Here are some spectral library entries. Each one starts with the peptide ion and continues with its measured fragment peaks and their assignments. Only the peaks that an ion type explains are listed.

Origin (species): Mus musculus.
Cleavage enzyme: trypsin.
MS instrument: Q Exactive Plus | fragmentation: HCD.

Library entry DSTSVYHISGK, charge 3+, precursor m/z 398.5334
- 84.082 <33> (K-NH3 immonium)
- 86.097 <100> (L/I immonium)
- 88.040 <19> (a(1))
- 110.072 <31> (H immonium)
- 129.103 <43> (y(1)-H2O)
- 130.086 <17> (y(1)-NH3)
- 136.076 <32> (Y immonium)
- 147.113 <24> (y(1))
- 175.072 <44> (a(2))
- 186.124 <4> (y(2)-H2O)
- 187.108 <13> (y(2)-NH3)
- 203.066 <9> (b(2))
- 204.134 <9> (y(2))
- 240.135 <5> (ISG-H2O internal)
- 258.146 <10> (ISG internal)
- 271.159 <8> (y(5)++)
- 286.104 <5> (b(3)-H2O)
- 291.166 <14> (y(3))
- 352.690 <11> (y(6)++)
- 400.197 <4> (VYH internal)
- 402.225 <11> (y(7)++)
- 404.255 <24> (y(4))
- 414.214 <7> (YHI internal)
- 445.741 <9> (y(8)++)
- 541.312 <21> (y(5))
- 704.375 <26> (y(6))
- 803.441 <10> (y(7))
Match confidence: confident, 99%